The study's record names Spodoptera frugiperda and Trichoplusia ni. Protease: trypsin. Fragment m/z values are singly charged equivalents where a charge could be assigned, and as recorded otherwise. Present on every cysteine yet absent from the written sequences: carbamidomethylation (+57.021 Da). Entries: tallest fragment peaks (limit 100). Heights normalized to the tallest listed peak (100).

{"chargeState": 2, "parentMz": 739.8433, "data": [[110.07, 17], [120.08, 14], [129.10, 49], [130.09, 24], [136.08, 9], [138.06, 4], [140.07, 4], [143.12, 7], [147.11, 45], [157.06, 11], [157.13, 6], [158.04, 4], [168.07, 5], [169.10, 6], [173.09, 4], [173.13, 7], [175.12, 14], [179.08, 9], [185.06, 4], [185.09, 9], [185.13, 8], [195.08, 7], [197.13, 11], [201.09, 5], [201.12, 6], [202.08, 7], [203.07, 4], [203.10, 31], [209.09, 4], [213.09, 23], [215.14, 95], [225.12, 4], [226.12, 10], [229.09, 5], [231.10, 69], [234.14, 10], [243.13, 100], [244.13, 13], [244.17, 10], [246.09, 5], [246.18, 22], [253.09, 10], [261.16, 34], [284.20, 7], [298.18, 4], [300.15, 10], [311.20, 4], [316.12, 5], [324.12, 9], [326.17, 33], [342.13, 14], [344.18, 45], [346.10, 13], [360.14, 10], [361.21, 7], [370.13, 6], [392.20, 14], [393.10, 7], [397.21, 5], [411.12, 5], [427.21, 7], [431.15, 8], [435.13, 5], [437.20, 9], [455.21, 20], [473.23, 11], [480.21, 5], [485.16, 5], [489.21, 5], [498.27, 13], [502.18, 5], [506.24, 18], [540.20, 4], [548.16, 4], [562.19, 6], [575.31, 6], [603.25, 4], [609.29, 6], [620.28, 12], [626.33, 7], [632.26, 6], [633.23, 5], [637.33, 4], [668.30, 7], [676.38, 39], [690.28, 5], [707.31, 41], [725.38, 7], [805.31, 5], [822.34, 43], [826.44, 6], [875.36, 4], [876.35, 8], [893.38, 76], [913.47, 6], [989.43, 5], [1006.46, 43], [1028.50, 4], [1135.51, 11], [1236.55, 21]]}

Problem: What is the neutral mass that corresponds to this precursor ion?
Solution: A neutral mass of 1477.672 Da follows from (m/z − 1.00728) × 2.

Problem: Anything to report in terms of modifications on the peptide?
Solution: Nope.

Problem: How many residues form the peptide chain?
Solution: 13 residues.

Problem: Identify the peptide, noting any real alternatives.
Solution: LETELADSNNMNK
Est. probability: 99%
Lower-ranked matches: none

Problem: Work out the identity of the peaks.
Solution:
mz,ion
147.11,y1
261.16,y2
392.20,y3
506.24,y4
620.28,y5
707.31,y6
822.34,y7
893.38,y8
1006.46,y9
1135.51,y10
1236.55,y11
243.13,b2
344.18,b3
473.23,b4
129.10,y1-H2O
130.09,y1-NH3
489.21,y4-NH3
603.25,y5-NH3
690.28,y6-NH3
805.31,y7-NH3
875.36,y8-H2O
876.35,y8-NH3
989.43,y9-NH3
225.12,b2-H2O
326.17,b3-H2O
455.21,b4-H2O
215.14,a2
157.13,internal LA-CO
185.06,internal DS-H2O
185.13,internal LA
202.08,internal SN
203.07,internal DS
203.10,internal ET-CO
213.09,internal ET-H2O
229.09,internal NN
231.10,internal ET
246.09,internal NM
300.15,internal LAD
316.12,internal SNN
342.13,internal ETE-H2O
360.14,internal ETE
431.15,internal DSNN

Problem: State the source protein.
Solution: Thyroid receptor-interacting protein 11-like isoform X1 (LOC118276679, A0A9R0F092, Spodoptera frugiperda), residues 487 to 499 (shared; other genes: 1).

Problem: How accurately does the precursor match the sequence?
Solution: theoretical_mz=739.8432; error=+0.1 ppm.

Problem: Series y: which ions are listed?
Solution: y1, y2, y3, y4, y5, y6, y7, y8, y9, y10 and y11.